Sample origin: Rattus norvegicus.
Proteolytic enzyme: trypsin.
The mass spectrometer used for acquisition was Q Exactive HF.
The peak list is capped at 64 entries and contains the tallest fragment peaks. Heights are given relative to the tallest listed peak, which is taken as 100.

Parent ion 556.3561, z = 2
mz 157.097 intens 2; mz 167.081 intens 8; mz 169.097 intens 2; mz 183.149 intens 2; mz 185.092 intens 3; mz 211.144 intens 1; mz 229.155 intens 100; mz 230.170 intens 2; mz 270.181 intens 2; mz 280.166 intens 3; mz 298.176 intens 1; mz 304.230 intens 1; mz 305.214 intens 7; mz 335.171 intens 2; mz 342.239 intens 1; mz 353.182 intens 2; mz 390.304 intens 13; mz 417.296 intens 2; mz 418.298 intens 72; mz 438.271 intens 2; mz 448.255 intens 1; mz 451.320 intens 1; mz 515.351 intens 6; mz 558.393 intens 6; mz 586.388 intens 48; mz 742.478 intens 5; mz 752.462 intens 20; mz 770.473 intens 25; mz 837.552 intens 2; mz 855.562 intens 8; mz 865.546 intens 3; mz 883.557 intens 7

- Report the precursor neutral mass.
  1110.698 Da, i.e. (m/z − 1.00728) × 2.

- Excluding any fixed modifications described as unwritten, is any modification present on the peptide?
  Yes. Modification entry: a TMTpro tag on the N-terminus.

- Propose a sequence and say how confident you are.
  (+304.21)-LPAPSLPL
How sure: 98%

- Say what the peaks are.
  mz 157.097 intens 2 int PS-CO; mz 167.081 intens 8 int PS-H2O; mz 169.097 intens 2 int PA; mz 183.149 intens 2 none; mz 185.092 intens 3 int PS; mz 211.144 intens 1 y2-H2O; mz 229.155 intens 100 y2; mz 230.170 intens 2 none; mz 270.181 intens 2 none; mz 280.166 intens 3 int PSL-H2O; mz 298.176 intens 1 int PSL; mz 304.230 intens 1 none; mz 305.214 intens 7 intact tag; mz 335.171 intens 2 none; mz 342.239 intens 1 y3; mz 353.182 intens 2 int PAPS; mz 390.304 intens 13 a1; mz 417.296 intens 2 none; mz 418.298 intens 72 b1; mz 438.271 intens 2 none; mz 448.255 intens 1 none; mz 451.320 intens 1 none; mz 515.351 intens 6 b2; mz 558.393 intens 6 a3; mz 586.388 intens 48 b3; mz 742.478 intens 5 a5; mz 752.462 intens 20 b5-H2O; mz 770.473 intens 25 b5; mz 837.552 intens 2 none; mz 855.562 intens 8 a6; mz 865.546 intens 3 b6-H2O; mz 883.557 intens 7 b6